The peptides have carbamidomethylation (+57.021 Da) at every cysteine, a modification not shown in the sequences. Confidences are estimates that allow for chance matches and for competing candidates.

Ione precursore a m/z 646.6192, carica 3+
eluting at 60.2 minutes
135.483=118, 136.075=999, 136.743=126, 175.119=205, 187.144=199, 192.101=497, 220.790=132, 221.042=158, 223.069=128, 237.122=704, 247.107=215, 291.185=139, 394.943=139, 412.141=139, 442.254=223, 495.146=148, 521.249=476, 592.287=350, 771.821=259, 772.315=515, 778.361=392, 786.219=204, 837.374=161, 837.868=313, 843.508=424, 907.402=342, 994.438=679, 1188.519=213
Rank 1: YTIQDEGHSEWASCVR
Confidence in the match: 0.99
Could also be: n/a
Chemical formula: C82H120N24O29S
Matched intensity: 68%
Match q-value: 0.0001
Precursor neutral mass: 1936.836 Da
Ion assignments: 136.075 Y immonium; 175.119 y1; 237.122 a2; 247.107 b2-H2O; 521.249 y4; 592.287 y5; 771.821 y13-H2O²⁺; 772.315 y13-NH3²⁺; 778.361 y6; 837.374 y14²⁺; 837.868 y14²⁺ isotope; 907.402 y7; 994.438 y8; 1188.519 y10

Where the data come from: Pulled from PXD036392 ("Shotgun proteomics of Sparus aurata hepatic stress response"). Sampled organism(s): Sparus aurata. Digest: trypsin. Spectrometer: Q Exactive.